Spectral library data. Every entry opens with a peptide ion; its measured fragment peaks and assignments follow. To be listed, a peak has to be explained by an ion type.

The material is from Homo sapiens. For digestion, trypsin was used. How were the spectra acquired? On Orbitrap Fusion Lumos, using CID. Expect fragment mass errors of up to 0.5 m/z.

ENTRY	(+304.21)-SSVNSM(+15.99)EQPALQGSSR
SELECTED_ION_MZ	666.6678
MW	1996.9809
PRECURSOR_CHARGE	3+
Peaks
406.1   36 <y_4>
407.0   13 <y_4 iso1>
408.3   39 <y_8 2+>
451.1   10 <a_2>
534.1   27 <y_5>
536.6   17 <y_10 2+>
578.2   16 <b_3>
592.4   76 <b_8 2+>
640.6   13 <b_9 2+>
647.2   25 <y_6>
653.7   15 <y_12 2+>
676.2   23 <b_10 2+>
733.0   54 <b_11 2+>
779.4   22 <b_5>
815.3   100 <y_8>
816.4   48 <y_8 iso1>
926.3   17 <b_6>
1183.3   23 <b_8>
1184.4   19 <b_8 iso1>
END
Confidence: very strong